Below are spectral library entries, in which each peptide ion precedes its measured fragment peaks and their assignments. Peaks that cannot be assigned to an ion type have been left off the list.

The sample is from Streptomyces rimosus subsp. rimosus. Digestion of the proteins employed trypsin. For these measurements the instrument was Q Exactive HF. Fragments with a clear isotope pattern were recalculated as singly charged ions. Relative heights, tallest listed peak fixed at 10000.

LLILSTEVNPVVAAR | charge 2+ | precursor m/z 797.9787
m/z 175.120, Int. 3767 y1
m/z 199.181, Int. 3792 a2
m/z 227.176, Int. 8740 b2
m/z 340.260, Int. 3755 b3
m/z 612.385, Int. 2434 y6
m/z 726.434, Int. 3513 y7
m/z 825.497, Int. 3889 y8
m/z 954.544, Int. 2319 y9
m/z 1142.620, Int. 10000 y11
m/z 1255.707, Int. 6167 y12
m/z 1368.786, Int. 1196 y13
Reliability: 99%

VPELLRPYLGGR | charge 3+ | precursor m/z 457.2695
m/z 112.087, Int. 1064 immonium R-NH3
m/z 143.118, Int. 1036 internal-LG-CO
m/z 158.093, Int. 1022 y1-NH3
m/z 171.113, Int. 1274 internal-LG
m/z 175.119, Int. 4339 y1
m/z 197.129, Int. 739 b2
m/z 199.108, Int. 1296 internal-PE-CO
m/z 199.181, Int. 1459 internal-LL-CO
m/z 215.115, Int. 2667 y2-NH3
m/z 227.103, Int. 717 internal-PE
m/z 227.175, Int. 1561 internal-LL
m/z 232.140, Int. 772 y2
m/z 662.364, Int. 1456 y6
m/z 931.548, Int. 962 y8
m/z 1044.635, Int. 6712 y9
m/z 1155.669, Int. 785 y10-H2O
m/z 1173.677, Int. 10000 y10
m/z 1270.731, Int. 9630 y11
Reliability: 99%

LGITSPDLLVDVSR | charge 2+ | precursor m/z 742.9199
m/z 143.118, Int. 657 a2
m/z 171.113, Int. 1084 b2
m/z 175.120, Int. 1201 y1
m/z 197.129, Int. 836 internal-IT-H2O
m/z 215.139, Int. 826 internal-IT
m/z 254.150, Int. 886 internal-GIT-H2O
m/z 272.161, Int. 1427 internal-GIT
m/z 284.197, Int. 643 b3
m/z 326.169, Int. 721 internal-PDL
m/z 359.194, Int. 573 internal-GITS
m/z 361.221, Int. 1212 y3
m/z 476.247, Int. 858 y4
m/z 575.313, Int. 1399 y5
m/z 688.403, Int. 837 y6
m/z 801.489, Int. 1687 y7
m/z 916.515, Int. 887 y8
m/z 1013.565, Int. 10000 y9
m/z 1100.597, Int. 3792 y10
m/z 1201.644, Int. 3940 y11
Reliability: 99%